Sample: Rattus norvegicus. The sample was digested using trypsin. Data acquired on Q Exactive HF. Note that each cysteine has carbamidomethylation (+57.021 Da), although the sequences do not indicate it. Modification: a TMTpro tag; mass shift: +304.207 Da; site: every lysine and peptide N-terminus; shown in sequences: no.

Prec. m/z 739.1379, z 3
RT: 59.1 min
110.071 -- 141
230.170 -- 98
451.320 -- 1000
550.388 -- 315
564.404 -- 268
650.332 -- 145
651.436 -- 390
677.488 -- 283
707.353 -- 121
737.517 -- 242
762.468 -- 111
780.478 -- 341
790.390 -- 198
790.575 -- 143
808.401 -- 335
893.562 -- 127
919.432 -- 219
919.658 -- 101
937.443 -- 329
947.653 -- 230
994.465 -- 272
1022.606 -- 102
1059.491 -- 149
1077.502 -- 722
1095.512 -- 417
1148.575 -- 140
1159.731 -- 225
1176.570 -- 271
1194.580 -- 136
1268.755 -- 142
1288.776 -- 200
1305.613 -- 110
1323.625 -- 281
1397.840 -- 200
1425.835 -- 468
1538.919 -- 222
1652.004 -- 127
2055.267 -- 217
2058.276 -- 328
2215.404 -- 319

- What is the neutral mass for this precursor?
  2214.392 Da, obtained as 3 × (m/z − 1.00728).

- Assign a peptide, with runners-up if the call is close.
  - KPIPDEHLILK, probability 99%

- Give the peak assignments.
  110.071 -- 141 Imm-H
230.170 -- 98 unassigned
451.320 -- 1000 y1
550.388 -- 315 unassigned
564.404 -- 268 y2
650.332 -- 145 unassigned
651.436 -- 390 unassigned
677.488 -- 283 y3
707.353 -- 121 unassigned
737.517 -- 242 b1
762.468 -- 111 unassigned
780.478 -- 341 unassigned
790.390 -- 198 unassigned
790.575 -- 143 y4
808.401 -- 335 unassigned
893.562 -- 127 unassigned
919.432 -- 219 unassigned
919.658 -- 101 a3
937.443 -- 329 unassigned
947.653 -- 230 b3
994.465 -- 272 unassigned
1022.606 -- 102 unassigned
1059.491 -- 149 unassigned
1077.502 -- 722 unassigned
1095.512 -- 417 unassigned
1148.575 -- 140 unassigned
1159.731 -- 225 b5
1176.570 -- 271 unassigned
1194.580 -- 136 unassigned
1268.755 -- 142 y8
1288.776 -- 200 b6
1305.613 -- 110 unassigned
1323.625 -- 281 unassigned
1397.840 -- 200 a7
1425.835 -- 468 b7
1538.919 -- 222 b8
1652.004 -- 127 b9
2055.267 -- 217 unassigned
2058.276 -- 328 unassigned
2215.404 -- 319 precursor
Likely co-fragmented peptide: ETDGTEGTVEIETVK [z=3] - y2 550.388, b3 650.332, y3 651.436, b4 707.353, y4 780.478, b5 808.401, y5 893.562, b6 937.443, b7 994.465, y6 1022.606, b8 1095.512, b9 1194.580, b10 1323.625